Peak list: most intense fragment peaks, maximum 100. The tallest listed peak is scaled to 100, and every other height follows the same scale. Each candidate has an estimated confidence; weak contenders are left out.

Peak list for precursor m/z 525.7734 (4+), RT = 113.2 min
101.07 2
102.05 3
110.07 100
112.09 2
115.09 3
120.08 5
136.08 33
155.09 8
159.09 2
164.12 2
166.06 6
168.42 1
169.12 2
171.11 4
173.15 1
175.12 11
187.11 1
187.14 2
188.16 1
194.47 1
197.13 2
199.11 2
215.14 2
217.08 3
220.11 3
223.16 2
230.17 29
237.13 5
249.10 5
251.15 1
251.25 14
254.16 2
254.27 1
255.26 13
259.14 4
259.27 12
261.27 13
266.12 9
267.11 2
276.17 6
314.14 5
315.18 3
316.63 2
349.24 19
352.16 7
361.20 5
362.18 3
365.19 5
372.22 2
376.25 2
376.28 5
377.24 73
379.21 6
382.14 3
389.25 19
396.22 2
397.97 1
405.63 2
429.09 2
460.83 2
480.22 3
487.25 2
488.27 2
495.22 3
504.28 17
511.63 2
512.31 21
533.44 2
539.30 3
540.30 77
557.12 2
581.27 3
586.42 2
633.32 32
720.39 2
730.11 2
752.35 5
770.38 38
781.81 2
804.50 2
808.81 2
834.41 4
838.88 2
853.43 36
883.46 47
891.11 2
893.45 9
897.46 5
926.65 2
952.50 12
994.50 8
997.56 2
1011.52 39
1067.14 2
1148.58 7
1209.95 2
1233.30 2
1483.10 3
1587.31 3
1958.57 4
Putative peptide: (tmt)-FYPTDVHQLHEDLTR (confidence 0.99)
Formula: C92[13C]4H143N24[15N]O28
Calculated mass: 2099.0639 Da
Matched intensity: 80%
Cleavages seen: 12 of 14
Protein: Erythrocyte membrane protein band 4.1 (MGAL_10B051816, A0A8B6ENJ2)
Organism: Mytilus galloprovincialis
Measured neutral mass: 2099.064 Da
Fragment assignments: imm. Q (101.07) | imm. E (102.05) | imm. H (110.07) | imm. R-NH3 (112.09) | imm. F (120.08) | imm. Y (136.08) | internal-PT-CO (171.11) | y1 (175.12) | internal-LT-CO (187.14) | internal-LT-H2O (197.13) | internal-PT (199.11) | internal-LT (215.14) | internal-TD (217.08) | internal-LH-CO (223.16) | intact tag (230.17) | internal-VH (237.13) | internal-HE-H2O (249.10) | internal-LH (251.15) | y2-NH3 (259.14) | internal-HQ (266.12) | internal-HE (267.11) | y2 (276.17) | internal-PTD (314.14) | a1 (349.24) | internal-DVH (352.16) | internal-VHQ (365.19) | y3-NH3 (372.22) | b1 (377.24) | internal-HQL (379.21) | internal-HED (382.14) | y3 (389.25) | internal-DVHQ (480.22) | y4-NH3 (487.25) | internal-LHED (495.22) | y4 (504.28) | a2 (512.31) | b2 (540.30) | y5 (633.32) | b4-H2O (720.39) | y6 (770.38) | b5 (853.43) | y7 (883.46) | b6 (952.50) | y8-NH3 (994.50) | y8 (1011.52) | y9 (1148.58)

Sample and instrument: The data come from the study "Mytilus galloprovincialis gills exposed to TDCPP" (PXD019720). The sample material stems from Mytilus galloprovincialis. The sample: run type: fraction series; material: gills; mixed conditions: control, solvent control (acetone) and TDCPP 10 µg/L at 7 and 28 days; extract: high pH reversed-phase peptide fraction; fraction: fraction 4. The proteins had been digested by trypsin. Data were collected on LTQ Orbitrap Elite.